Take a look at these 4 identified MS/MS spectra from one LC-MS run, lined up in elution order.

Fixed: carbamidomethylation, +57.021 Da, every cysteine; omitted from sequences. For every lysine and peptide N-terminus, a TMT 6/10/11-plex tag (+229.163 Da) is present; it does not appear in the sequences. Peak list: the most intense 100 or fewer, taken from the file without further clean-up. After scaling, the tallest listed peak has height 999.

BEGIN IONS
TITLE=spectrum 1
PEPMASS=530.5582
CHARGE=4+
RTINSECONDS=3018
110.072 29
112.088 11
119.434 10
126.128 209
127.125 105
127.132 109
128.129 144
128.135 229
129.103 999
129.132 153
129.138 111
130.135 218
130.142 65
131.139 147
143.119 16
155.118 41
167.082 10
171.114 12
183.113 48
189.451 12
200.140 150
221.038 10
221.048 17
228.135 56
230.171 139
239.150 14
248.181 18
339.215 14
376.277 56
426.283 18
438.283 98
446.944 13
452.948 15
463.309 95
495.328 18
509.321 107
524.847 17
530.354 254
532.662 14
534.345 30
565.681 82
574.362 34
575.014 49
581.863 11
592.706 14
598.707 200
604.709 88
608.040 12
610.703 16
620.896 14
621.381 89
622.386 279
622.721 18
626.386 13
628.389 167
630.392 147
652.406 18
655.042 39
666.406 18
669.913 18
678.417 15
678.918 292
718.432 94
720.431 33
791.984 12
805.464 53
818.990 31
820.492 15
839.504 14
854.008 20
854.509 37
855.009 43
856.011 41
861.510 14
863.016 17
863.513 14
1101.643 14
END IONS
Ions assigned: 376.277 y1 +K, 463.309 y2 +S, 534.345 y3 +A, 621.381 y4 +S, 855.009 y9²⁺, 230.171 whole tag, 126.128 reporter ion, 127.125 reporter ion, 127.132 reporter ion, 128.129 reporter ion, 128.135 reporter ion, 129.132 reporter ion, 129.138 reporter ion, 130.135 reporter ion, 130.142 reporter ion, 131.139 reporter ion
Peptide candidates: {"T(ph)PKM(ox)EKSASK": "probable, 90%"}
Mods: phosphorylation on T1 and oxidation on M4 | Precursor error: +5.0 ppm | Backbone bonds with an ion: 5 of 9 | Source protein: Zinc finger CCCH-type containing 12B (Zc3h12b, G3X9I7) | Precursor neutral mass: 2118.204 Da

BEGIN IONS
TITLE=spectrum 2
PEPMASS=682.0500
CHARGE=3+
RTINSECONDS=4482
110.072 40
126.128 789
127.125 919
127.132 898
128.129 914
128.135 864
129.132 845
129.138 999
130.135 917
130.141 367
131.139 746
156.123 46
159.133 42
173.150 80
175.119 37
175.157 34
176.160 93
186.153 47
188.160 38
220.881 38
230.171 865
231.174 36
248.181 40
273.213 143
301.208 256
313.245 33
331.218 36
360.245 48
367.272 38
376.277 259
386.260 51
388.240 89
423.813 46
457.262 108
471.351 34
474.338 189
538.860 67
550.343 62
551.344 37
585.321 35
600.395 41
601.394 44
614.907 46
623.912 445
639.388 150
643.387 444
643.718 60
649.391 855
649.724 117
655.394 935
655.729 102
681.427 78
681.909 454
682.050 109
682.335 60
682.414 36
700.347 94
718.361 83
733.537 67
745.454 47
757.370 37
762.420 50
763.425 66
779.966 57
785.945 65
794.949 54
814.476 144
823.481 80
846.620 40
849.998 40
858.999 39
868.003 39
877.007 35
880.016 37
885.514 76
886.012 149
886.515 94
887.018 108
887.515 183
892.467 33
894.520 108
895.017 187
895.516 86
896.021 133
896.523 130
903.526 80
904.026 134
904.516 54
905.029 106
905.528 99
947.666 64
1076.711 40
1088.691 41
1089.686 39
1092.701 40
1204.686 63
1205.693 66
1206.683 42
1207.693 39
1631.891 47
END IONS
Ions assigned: 376.277 y1 +K, 733.537 y2 +K, 367.272 y2²⁺, 846.620 y3 +L, 423.813 y3²⁺, 947.666 y4 +T, 474.338 y4²⁺, 1076.711 y5 +E, 538.860 y5²⁺, 623.912 y7²⁺ +GL, 745.454 y9²⁺ +QD, 301.208 b1 +A, 388.240 b2 +S, 614.907 y7-H2O²⁺, 779.966 y10-H3PO4²⁺, 823.481 y11-H3PO4²⁺, 457.262 b3-H3PO4, 585.321 b4-H3PO4, 700.347 b5-H3PO4, 757.370 b6-H3PO4, 785.945 b11-H3PO4²⁺, 273.213 a1, 360.245 a2, 649.391 p-H3PO4³⁺, 682.050 p³⁺, 230.171 whole tag, 126.128 reporter ion, 127.125 reporter ion, 127.132 reporter ion, 128.129 reporter ion, 128.135 reporter ion, 129.132 reporter ion, 129.138 reporter ion, 130.135 reporter ion, 130.141 reporter ion, 131.139 reporter ion, 231.174 whole tag+i, 649.724 p-H3PO4³⁺+i
Peptide candidates: {"ASS(ph)QDGLETLKK": "secure, 99%"}
Mods: phosphorylation on S3 | Precursor error: +2.9 ppm | Backbone bonds with an ion: 9 of 11 | Source protein: Nuclear protein MDM1 (Mdm1, Q9D067) | Precursor neutral mass: 2043.128 Da

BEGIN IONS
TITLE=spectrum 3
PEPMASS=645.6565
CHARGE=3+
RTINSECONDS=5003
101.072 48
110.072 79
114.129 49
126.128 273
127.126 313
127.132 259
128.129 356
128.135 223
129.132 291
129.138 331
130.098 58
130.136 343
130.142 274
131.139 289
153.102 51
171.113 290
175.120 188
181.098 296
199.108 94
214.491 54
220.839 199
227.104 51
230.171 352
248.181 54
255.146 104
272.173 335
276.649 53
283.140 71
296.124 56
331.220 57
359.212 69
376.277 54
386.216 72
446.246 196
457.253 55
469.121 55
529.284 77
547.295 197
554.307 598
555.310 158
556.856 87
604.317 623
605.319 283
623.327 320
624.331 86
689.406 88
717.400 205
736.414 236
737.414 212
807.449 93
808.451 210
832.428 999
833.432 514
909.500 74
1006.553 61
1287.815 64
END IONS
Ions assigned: 175.120 y1 +R, 272.173 y2 +P, 386.216 y3 +N, 457.253 y4 +A, 554.307 y5 +P, 359.212 b1 +E, 446.246 b2 +S, 547.295 b3 +T, 604.317 b4 +G, 717.400 b5 +L, 832.428 b6 +D, 255.146 y2-NH3, 623.327 y6-H3PO4, 736.414 y7-H3PO4, 807.449 y8-H3PO4, 529.284 b3-H2O, 331.220 a1, 689.406 a5, 171.113 int. GL, 181.098 int. PT-H2O, 199.108 int. PT, 283.140 int. PAN, 230.171 whole tag, 126.128 reporter ion, 127.126 reporter ion, 127.132 reporter ion, 128.129 reporter ion, 128.135 reporter ion, 129.132 reporter ion, 129.138 reporter ion, 130.136 reporter ion, 130.142 reporter ion, 131.139 reporter ion, 555.310 y5+i, 605.319 b4+i, 624.331 y6-H3PO4+i, 737.414 y7-H3PO4+i, 833.432 b6+i
Peptide candidates: {"ESTGLDPTALS(ph)PANPR": "secure, 99%"}
Mods: phosphorylation on S11 | Precursor error: +6.6 ppm | Backbone bonds with an ion: 11 of 15 | Source protein: Membrane-associated phosphatidylinositol transfer protein 3 (Pitpnm3, Q3UHE1) | Precursor neutral mass: 1933.948 Da

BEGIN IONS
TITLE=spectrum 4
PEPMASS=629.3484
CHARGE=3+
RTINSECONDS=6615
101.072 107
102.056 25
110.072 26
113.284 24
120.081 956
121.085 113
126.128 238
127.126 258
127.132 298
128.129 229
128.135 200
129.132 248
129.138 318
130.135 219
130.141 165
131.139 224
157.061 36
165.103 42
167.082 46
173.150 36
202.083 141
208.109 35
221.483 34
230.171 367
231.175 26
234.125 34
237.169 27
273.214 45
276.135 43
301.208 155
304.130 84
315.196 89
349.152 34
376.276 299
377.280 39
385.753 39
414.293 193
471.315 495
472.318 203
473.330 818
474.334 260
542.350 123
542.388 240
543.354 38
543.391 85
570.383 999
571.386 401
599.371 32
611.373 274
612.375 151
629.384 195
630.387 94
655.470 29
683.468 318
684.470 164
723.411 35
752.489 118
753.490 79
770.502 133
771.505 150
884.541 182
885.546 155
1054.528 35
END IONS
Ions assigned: 376.276 y1 +K, 473.330 y2 +P, 237.169 y2²⁺, 301.208 b1 +A, 414.293 b2 +L, 471.315 b3 +G, 570.383 b4 +V, 683.468 b5 +I, 770.502 b6 +S, 884.541 b7 +N, 542.350 y3-H3PO4, 315.196 y4-H3PO4²⁺, 752.489 b6-H2O, 273.214 a1, 542.388 a4, 655.470 a5, 202.083 int. SN, 276.135 int. FQ, 349.152 int. SNF, 101.072 imm Q, 120.081 imm F, 230.171 whole tag, 126.128 reporter ion, 127.126 reporter ion, 127.132 reporter ion, 128.129 reporter ion, 128.135 reporter ion, 129.132 reporter ion, 129.138 reporter ion, 130.135 reporter ion, 130.141 reporter ion, 131.139 reporter ion, 121.085 imm F+i, 231.175 whole tag+i, 377.280 y1+i, 472.318 b3+i, 474.334 y2+i, 543.354 y3-H3PO4+i, 543.391 a4+i, 571.386 b4+i, 684.470 b5+i, 753.490 b6-H2O+i, 885.546 b7+i
Peptide candidates: {"ALGVISNFQSS(ph)PK": "probable, 95%"}
Mods: phosphorylation on S11 | Precursor error: +6.2 ppm | Backbone bonds with an ion: 9 of 12 | Source protein: Transmembrane and coiled-coil domains protein 1 (Tmcc1, Q69ZZ6) | Precursor neutral mass: 1885.023 Da

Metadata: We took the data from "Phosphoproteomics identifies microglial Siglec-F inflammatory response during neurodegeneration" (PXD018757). The specimen is from Mus musculus. Phosphoproteomics of mouse models of neurodegeneration (CK-p25, 5XFAD, Tau P301S) in hippocampus and cortex, compared with wild-type or control mice. TMT-multiplexed peptides were enriched for phosphotyrosine, MAPK/CDK substrate motifs or global phosphopeptides. The sample: method: TMT labelled, phosphopeptide enrichment, LC-MS/MS. The enzyme used for digestion was trypsin. Precursors were fragmented using HCD.